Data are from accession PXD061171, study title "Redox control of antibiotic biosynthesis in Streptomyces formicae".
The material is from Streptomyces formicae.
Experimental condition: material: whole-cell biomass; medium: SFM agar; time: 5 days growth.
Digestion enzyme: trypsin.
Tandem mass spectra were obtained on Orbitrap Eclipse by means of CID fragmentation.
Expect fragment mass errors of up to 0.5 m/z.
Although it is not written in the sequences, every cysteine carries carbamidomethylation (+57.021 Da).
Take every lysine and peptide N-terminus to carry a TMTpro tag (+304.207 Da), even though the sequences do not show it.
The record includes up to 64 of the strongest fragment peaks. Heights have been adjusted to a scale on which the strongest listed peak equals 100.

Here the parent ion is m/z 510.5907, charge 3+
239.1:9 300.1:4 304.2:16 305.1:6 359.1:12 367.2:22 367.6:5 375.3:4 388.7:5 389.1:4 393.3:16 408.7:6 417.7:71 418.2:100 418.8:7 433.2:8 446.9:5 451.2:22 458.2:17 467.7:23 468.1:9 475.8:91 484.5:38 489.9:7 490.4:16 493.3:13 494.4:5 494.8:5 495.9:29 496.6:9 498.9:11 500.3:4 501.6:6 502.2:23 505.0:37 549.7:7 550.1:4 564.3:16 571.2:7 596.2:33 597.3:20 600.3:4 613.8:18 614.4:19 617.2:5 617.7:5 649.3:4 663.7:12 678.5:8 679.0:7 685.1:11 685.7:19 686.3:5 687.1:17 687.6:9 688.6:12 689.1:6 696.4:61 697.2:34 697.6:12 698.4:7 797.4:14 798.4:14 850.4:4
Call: LYDTHYEER - 0.99
Mods: only the fixed ones; Chemical formula: C62[13C]7H101N15[15N]2O22; Explained intensity: 32%; Bonds covered: 5 of 8; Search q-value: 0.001; Source protein: Putative peptidase (KY5_5229c, A0A291QFF3); Location: 621-629; Species: Streptomyces formicae
Identified fragments: 304.2 y2; 367.2 y5++; 417.7 y6++; 433.2 y3; 467.7 b5++; 505.0 prec-H2O+++; 596.2 y4; 613.8 b7++; 696.4 b3; 697.2 b3 M+1; 797.4 b4